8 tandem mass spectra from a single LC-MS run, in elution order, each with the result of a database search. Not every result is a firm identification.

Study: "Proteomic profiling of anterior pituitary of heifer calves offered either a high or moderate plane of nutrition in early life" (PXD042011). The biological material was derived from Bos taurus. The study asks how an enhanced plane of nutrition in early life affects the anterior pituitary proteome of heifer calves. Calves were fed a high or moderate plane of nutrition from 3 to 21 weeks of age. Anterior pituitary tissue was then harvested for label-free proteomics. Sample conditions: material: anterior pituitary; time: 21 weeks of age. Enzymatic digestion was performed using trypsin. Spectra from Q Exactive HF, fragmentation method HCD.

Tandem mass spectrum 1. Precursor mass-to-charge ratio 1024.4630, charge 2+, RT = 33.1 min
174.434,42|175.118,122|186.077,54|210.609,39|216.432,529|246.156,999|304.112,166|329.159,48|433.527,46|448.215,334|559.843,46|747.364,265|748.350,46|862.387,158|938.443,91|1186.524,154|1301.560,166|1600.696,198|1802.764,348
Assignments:
m/z 175.118: y1
m/z 246.156: y2
m/z 448.215: y4
m/z 747.364: y7
m/z 862.387: y8
m/z 938.443: y17++
m/z 329.159: b3
m/z 1186.524: b11
m/z 1301.560: b12
m/z 1600.696: b15
m/z 1802.764: b17
Best candidate: GDRSEELAVNDDLADSDAR (90%)

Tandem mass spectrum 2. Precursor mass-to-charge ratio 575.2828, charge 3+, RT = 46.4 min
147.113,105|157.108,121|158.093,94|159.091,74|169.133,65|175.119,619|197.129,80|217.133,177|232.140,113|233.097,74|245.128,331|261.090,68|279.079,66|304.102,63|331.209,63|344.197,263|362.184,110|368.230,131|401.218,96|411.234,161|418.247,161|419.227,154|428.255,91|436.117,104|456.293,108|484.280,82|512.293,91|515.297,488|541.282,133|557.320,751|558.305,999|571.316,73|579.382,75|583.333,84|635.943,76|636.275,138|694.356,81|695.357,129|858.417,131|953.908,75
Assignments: -
Best candidate: not identified

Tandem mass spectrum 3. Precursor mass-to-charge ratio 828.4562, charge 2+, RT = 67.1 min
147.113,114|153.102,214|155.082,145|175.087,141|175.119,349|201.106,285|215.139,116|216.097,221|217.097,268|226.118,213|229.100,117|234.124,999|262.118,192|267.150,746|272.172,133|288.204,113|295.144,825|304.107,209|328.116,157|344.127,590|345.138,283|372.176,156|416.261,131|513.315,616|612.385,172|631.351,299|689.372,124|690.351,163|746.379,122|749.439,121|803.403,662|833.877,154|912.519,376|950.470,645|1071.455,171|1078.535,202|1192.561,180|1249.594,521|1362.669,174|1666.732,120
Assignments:
m/z 175.119: y1
m/z 288.204: y2
m/z 912.519: y8
m/z 372.176: b3
m/z 215.139: a2
Best candidate: LEEMLKPLVEEGLR (90%)
Apparently also in the isolation window: FFLGNQFGDSQQLR/2 at m/z 828.91, with b2 295.144, y3 416.261, y5 631.351, y6 746.379, y7 803.403, y8 950.470, y9 1078.535, y11 1249.594, y12 1362.669

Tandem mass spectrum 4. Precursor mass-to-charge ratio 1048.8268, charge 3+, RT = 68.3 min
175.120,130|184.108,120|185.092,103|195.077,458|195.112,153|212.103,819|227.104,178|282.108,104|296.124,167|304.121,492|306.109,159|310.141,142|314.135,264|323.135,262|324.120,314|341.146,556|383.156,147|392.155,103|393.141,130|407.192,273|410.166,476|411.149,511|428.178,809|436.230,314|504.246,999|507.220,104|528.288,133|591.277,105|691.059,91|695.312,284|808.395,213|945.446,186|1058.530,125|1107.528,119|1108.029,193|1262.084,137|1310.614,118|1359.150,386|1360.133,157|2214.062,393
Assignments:
m/z 175.120: y1
m/z 436.230: y3
m/z 695.312: y6
m/z 808.395: y7
m/z 945.446: y8
m/z 1058.530: y9
m/z 2214.062: y19
m/z 1107.528: y19++
m/z 1262.084: y22++
m/z 1310.614: y23++
m/z 1359.150: y24++
m/z 212.103: b2
m/z 341.146: b3
m/z 428.178: b4
m/z 296.124: y5-NH3++
m/z 195.077: b2-NH3
m/z 323.135: b3-H2O
m/z 324.120: b3-NH3
m/z 410.166: b4-H2O
m/z 411.149: b4-NH3
m/z 507.220: b5-H2O
m/z 184.108: a2
m/z 185.092: internal SP
m/z 195.112: internal PP
m/z 227.104: internal PE
m/z 310.141: internal PPD
m/z 314.135: internal PES
m/z 407.192: internal PPPD
m/z 504.246: internal PPPPD
m/z 1108.029: y19++ M+1
Best candidate: NPESPPPPDPAWEEQQTSVLHLSGDNFR (90%)

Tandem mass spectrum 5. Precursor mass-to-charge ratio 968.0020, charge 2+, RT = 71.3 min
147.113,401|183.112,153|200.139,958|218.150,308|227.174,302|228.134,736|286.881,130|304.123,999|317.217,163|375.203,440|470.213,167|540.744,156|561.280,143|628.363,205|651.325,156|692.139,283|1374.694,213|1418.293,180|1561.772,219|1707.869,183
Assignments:
m/z 147.113: y1
m/z 218.150: y2
m/z 317.217: y3
m/z 1707.869: y14
m/z 228.134: b2
m/z 375.203: b3
m/z 561.280: b4
m/z 200.139: a2
Best candidate: NIFWTDSQLDRIEVAK (90%)

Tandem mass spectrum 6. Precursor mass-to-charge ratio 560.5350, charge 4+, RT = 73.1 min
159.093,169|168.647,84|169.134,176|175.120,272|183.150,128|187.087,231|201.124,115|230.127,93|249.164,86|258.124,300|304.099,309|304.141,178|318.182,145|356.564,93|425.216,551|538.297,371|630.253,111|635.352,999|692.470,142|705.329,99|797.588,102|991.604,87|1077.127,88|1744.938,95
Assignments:
m/z 175.120: y1
m/z 425.216: y3
m/z 538.297: y4
m/z 635.352: y5
m/z 318.182: y5++
m/z 258.124: b2
m/z 230.127: a2
m/z 201.124: internal LS
m/z 159.093: immonium W
Best candidate: AWFSWLHHSQAGPVPLSYR (90%)

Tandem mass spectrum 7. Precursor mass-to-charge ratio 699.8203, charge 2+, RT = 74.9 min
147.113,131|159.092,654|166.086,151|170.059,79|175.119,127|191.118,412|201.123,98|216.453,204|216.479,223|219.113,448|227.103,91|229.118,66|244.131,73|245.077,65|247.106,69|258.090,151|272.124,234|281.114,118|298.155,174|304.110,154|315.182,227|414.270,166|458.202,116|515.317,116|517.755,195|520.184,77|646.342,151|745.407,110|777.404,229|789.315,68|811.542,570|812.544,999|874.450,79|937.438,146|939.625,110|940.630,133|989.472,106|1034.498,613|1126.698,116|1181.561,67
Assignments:
m/z 166.086: y1
m/z 281.114: y2
m/z 646.342: b5
m/z 745.407: b6
m/z 874.450: b7
m/z 989.472: b8
m/z 159.092: immonium W
Best candidate: RVFGWVEDEDF (99%)
Apparently also in the isolation window: AFFPC(+57.02)FDTPAVK/2 at m/z 700.34, with y1 147.113, b2 219.113, y4 414.270, y5 515.317, y7 777.404, y8 937.438, y10 1181.561

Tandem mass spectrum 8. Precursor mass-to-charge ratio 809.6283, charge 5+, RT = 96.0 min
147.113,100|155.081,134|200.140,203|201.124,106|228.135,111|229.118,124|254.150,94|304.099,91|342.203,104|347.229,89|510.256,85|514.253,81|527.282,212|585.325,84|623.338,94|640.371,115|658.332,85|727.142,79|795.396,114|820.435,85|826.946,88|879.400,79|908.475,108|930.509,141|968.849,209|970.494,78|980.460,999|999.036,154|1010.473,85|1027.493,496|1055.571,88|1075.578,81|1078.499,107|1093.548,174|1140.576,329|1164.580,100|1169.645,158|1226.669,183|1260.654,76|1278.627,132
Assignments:
m/z 147.113: y1
m/z 347.229: y3
m/z 826.946: y16++
m/z 999.036: y20++
m/z 1055.571: y21++
m/z 968.849: y28+++
m/z 228.135: b2
m/z 1027.493: b9
m/z 514.253: b9++
m/z 1140.576: b10
m/z 1010.473: b9-NH3
m/z 200.140: a2
m/z 254.150: internal PGV
m/z 658.332: internal PGVWAF
Best candidate: NLYQHSNLGIPGVWAFHIGSISPLDNVRPATIGGDLSK (60%)
Apparently also in the isolation window: DLLNALPNMFTNTR/2 at m/z 810.41, with b2 229.118, b3 342.203, b5 527.282, b6 640.371, y8 980.460, y9 1093.548, y10 1164.580, y11 1278.627